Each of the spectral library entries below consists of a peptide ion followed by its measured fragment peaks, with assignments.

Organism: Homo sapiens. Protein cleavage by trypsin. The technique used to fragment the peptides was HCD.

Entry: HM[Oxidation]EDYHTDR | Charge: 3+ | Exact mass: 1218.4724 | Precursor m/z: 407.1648
 Peak m/z Rel. Int. assignment
  102.055         5     imm E
  110.072       100     imm H
  120.081         6
  129.103        41
  130.087         7
  136.076        28     imm Y
  137.117        13
  146.060         3
  147.113         8
  155.127         5
  157.097        10
  175.120        26        y1
  182.884         7
  185.092         4
  185.128        12
  193.108         6
  195.076         6
  200.894         2
  202.890         3
  214.894         4
  216.890         5
  221.104        13  b2-CH4SO
  255.625        15 y4-H2O(2+)
  264.630        28    y4(2+)
  285.102         3        b2
  290.146         5        y2
  292.864        14
  294.181         4
  294.864         4
  296.166        11
  301.131        10
  304.134         7
  310.876         7
  312.872        67
  322.186         2
  328.116         4
  328.164        15
  330.883        15
  332.134         4
  337.157        10 y5-H2O(2+)
  346.161        19    y5(2+)
  366.191        22
  374.211         6
  379.830        13
  385.833        26 prec-CH4SO(3+)
  388.848        29
  391.195        42        y3
  398.188        13
  409.218        14
  422.276         4
  459.192         5 y7-H2O(2+)
  465.173        21  b4-CH4SO
  468.197         3    y7(2+)
  500.711         5
  508.287        15
  509.716         6
  510.230         5
  528.255        15        y4
  529.171        14        b4
  591.326        18
  600.242         4
  628.235         6  b5-CH4SO
  655.321        11
  806.341         5        y6
//
Probability correct: 99%

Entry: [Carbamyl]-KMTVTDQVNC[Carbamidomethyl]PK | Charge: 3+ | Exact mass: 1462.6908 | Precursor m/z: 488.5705
 Peak m/z Rel. Int. assignment
  101.071        31     imm Q
  102.055        10
  110.071        17
  110.710         4
  111.405         4
  116.070         7
  127.086         9
  129.065         8
  129.102        79    y1-H2O
  130.086        25    y1-NH3
  132.076        10
  133.043        22 imm C(cam)
  133.060        15
  136.075        21
  141.101         5
  147.112        35        y1
  159.870         4
  161.089         6
  167.117         6
  171.075         5
  171.112        10
  173.127         7 internal TV-CO
  175.118        12
  183.112        21 internal TV-H2O
  185.128         9
  185.164         8
  189.086         6 internal TD-CO
  199.069         6 internal TD-H2O
  201.122        19 internal TV
  217.081         8 internal TD
  229.133         5
  238.138        10
  244.092        11 internal DQ
  244.164        90        y2
  275.080        10 internal NC[Carbamidomethyl]
  276.101         7
  303.147        23        b2
  343.192         5
  345.141         9 internal TDQ
  364.178         6
  404.195        45        b3
  452.706         5
  485.250        18    b4-H2O
  501.209        11    y4-NH3
  503.259        45        b4
  518.235       100        y4
  586.301        17    b5-H2O
  588.297         5
  604.302        18        b5
  617.303        64        y5
  655.317         7
  719.336        25        b6
  728.339        40    y6-NH3
  729.327         9
  736.364         7
  829.387         7    b7-H2O
  843.365         7    y7-NH3
  847.390         8        b7
  860.389         9        y7
  861.413        31
//
Probability correct: 99%